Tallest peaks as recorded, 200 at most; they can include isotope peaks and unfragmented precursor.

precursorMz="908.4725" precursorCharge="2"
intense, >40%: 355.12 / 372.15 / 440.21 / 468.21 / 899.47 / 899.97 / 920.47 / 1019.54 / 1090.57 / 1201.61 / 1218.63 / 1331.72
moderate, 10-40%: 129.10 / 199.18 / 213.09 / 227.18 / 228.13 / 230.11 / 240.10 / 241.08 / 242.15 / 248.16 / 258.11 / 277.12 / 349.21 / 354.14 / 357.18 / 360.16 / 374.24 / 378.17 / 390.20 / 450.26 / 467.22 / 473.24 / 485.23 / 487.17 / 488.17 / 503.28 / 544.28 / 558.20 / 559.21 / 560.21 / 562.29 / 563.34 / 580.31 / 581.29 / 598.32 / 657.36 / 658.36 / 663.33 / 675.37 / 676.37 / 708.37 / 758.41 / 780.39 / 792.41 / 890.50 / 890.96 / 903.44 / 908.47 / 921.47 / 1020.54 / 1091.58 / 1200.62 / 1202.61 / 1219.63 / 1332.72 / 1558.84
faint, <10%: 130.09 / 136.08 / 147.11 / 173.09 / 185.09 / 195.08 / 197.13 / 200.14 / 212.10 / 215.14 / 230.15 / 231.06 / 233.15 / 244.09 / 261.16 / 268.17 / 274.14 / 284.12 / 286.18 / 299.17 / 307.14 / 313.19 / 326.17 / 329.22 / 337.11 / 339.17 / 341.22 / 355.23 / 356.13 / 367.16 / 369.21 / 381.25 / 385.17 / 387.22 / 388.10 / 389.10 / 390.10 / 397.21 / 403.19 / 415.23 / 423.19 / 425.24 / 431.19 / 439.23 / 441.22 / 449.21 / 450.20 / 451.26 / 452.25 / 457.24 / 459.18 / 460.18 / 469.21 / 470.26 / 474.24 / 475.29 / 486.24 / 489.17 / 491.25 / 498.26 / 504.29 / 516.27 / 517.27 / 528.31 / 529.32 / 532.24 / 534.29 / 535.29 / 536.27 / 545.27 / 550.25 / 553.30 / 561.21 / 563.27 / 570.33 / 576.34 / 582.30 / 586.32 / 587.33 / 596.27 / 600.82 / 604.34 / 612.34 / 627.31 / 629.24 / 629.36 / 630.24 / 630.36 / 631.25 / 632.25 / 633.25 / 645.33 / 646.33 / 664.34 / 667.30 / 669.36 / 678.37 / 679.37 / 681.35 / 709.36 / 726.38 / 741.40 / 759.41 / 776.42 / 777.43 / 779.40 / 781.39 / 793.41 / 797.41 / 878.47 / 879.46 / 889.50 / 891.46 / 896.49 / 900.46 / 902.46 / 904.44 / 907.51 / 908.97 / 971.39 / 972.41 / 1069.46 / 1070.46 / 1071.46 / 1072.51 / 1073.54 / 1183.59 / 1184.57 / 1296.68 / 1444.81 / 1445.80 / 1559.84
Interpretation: QENLLQAVQNDLTTTK (confidence 0.99)
Chemical formula: C76H130N22O29; Calculated monoisotopic mass: 1814.9374 Da; Precursor mass error: -3.8 ppm; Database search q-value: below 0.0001; From protein: Uncharacterized protein (NEMVEDRAFT_v1g243181, A7S6D7); Location: 27-42; Organism: Nematostella vectensis; Measured neutral mass: 1814.930 Da; Residues the ladder does not order: Q1-E2
Fragment ions: 1090.57 -> y10, 355.12 -> b3-17, 1218.63 -> y11, 468.21 -> b4-17, 1019.54 -> y9, 899.47 -> precursor-18^2+, 920.47 -> y8, 1331.72 -> y12, 1201.61 -> y11-17, 899.97 -> precursor-18^2+ isotope, 372.15 -> b3, 485.23 -> b4, 258.11 -> b2, 1091.58 -> y10 isotope, 450.26 -> y4, 1219.63 -> y11 isotope, 792.41 -> y7, 581.29 -> b5-17, 780.39 -> b7-17, 467.22 -> b4-18, 349.21 -> y3, 1332.72 -> y12 isotope, 903.44 -> y8-17, 227.18 -> int LL, 1020.54 -> y9 isotope, 241.08 -> b2-17, 1202.61 -> y11-17 isotope, 598.32 -> b5, 563.34 -> y5, 921.47 -> y8 isotope, 908.47 -> precursor^2+, 248.16 -> y2, 1200.62 -> y11-18, 580.31 -> b5-18, 354.14 -> b3-18, 240.10 -> b2-18, 199.18 -> int LL-28, 228.13 -> int NL, 657.36 -> y12-18^2+, 129.10 -> y1-18, 708.37 -> b6-18, 230.11 -> a2, 357.18 -> int ENL, 1558.84 -> y14, 242.15 -> int LQ, 147.11 -> y1, 678.37 -> y6, 341.22 -> int NLL, 200.14 -> int NL-28, 902.46 -> y8-18, 457.24 -> a4, 726.38 -> b6, 469.21 -> b4-17 isotope, 709.36 -> b6-17, 570.33 -> a5, 130.09 -> y1-17, 356.13 -> b3-17 isotope, 215.14 -> int LT, 793.41 -> y7 isotope, 781.39 -> b7-17 isotope, 779.40 -> b7-18, 797.41 -> b7, 1559.84 -> y14 isotope, 244.09 -> int EN, 339.17 -> int ENL-18, 879.46 -> b8-17, 904.44 -> y8-17 isotope, 582.30 -> b5-17 isotope, 878.47 -> b8-18, 486.24 -> b4 isotope, 470.26 -> int ENLL, 908.97 -> precursor^2+ isotope, 355.23 -> int LLQ, 299.17 -> int QAV, 230.15 -> y2-18, 451.26 -> y4 isotope, 600.82 -> y11-18^2+, 197.13 -> int LT-18, 313.19 -> int LQA, 679.37 -> y6 isotope

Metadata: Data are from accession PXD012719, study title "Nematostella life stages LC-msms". Sampled organism(s): Nematostella vectensis. The digesting enzyme was trypsin. Fragmentation was carried out by HCD, with Q Exactive as the instrument.